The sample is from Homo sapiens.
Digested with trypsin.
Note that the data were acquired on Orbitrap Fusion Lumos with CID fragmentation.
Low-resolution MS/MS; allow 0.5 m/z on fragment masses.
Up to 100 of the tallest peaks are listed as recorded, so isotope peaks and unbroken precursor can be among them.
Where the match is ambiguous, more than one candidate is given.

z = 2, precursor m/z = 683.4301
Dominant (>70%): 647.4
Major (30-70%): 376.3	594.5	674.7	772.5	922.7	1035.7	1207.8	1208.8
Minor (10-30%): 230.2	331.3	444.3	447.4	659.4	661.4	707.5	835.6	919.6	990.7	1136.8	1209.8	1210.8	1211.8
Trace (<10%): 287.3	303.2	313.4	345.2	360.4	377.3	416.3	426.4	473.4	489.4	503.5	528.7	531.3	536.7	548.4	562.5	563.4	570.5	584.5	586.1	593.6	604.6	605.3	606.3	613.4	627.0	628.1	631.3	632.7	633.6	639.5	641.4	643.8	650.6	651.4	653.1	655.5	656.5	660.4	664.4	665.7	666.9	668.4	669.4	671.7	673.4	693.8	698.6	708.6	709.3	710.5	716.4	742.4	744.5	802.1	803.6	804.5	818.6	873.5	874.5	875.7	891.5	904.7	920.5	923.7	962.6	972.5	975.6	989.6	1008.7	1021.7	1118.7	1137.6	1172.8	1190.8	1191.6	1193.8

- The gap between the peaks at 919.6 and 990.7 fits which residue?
  Here the gap is 71.1, a match for alanine (A) with its residue mass of 71.0.

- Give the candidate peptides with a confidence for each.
  (tmt)-TISQLFAK(tmt)
Confidence: near certain, 99%
Other possibilities: none close

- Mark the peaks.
  * 303.2 = a1
* 331.3 = b1
* 376.3 = y1
* 377.3 = y1 isotope
* 416.3 = a2
* 426.4 = b2-H2O
* 444.3 = b2
* 447.4 = y2
* 531.3 = b3
* 594.5 = y3
* 641.4 = b4-H2O
* 659.4 = b4
* 660.4 = b4 isotope
* 674.7 = precursor-H2O++
* 707.5 = y4
* 708.6 = y4 isotope
* 772.5 = b5
* 818.6 = y5-NH3
* 835.6 = y5
* 919.6 = b6
* 920.5 = b6 isotope
* 922.7 = y6
* 923.7 = y6 isotope
* 962.6 = a7
* 972.5 = b7-H2O
* 990.7 = b7
* 1035.7 = y7

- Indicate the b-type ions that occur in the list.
  b1, b2, b3, b4, b5, b6 and b7.

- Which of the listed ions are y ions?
  y1, y2, y3, y4, y5, y6 and y7.

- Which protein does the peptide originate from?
  Angiomotin (AMOT, Q4VCS5), residues 536 to 543.

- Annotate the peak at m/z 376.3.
  The ion at m/z 376.3 is y1, corresponding to the last residue (K), charge 1+.